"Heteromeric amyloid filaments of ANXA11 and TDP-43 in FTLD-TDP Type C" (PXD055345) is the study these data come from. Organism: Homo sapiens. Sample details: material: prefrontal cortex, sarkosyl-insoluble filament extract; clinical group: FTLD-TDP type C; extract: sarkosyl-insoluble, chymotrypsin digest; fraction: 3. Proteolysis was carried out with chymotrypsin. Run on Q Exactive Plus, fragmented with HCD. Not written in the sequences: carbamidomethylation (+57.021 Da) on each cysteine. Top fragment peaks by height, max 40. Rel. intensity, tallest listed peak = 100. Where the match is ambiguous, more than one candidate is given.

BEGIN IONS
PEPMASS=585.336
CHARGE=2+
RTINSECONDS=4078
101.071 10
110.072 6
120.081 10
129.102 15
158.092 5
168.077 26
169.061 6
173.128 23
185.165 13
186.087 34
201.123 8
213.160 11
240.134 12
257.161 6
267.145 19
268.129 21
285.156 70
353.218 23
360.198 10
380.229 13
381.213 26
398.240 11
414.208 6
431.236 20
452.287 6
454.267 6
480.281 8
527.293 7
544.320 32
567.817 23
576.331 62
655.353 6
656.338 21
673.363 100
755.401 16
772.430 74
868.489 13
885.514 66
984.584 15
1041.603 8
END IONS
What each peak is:
  360.20 y3 +RAN
  431.24 y4 +A
  544.32 y5 +L
  673.36 y6 +E
  772.43 y7 +V
  885.51 y8 +L
  984.58 y9 +V
  1041.60 y10 +G
  186.09 b2 +QG
  285.16 b3 +V
  398.24 b4 +L
  414.21 y4-NH3
  527.29 y5-NH3
  655.35 y6-H2O
  656.34 y6-NH3
  755.40 y7-NH3
  868.49 y8-NH3
  168.08 b2-H2O
  169.06 b2-NH3
  267.15 b3-H2O
  268.13 b3-NH3
  380.23 b4-H2O
  381.21 b4-NH3
  480.28 b5-NH3
  101.07 a1
  158.09 a2
  257.16 a3
  576.33 p-H2O 2+
  185.17 int(VL-CO)
  213.16 int(VL)
What it could be:
1) QGVLVELARAN: confident, 99%
Modifications: none | Molecular formula: C50H88N16O16 | Theoretical neutral mass: 1168.6564 Da | Backbone bonds with an ion: 8 of 10 | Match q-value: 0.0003 | Protein: Neurochondrin (NCDN, Q9UBB6) | Residues: 688-698 | Taxon: Homo sapiens | Precursor neutral mass: 1168.657 Da | Peptide ends: one end was not made by the enzyme | Order not fixed by the main ion series: R9-N11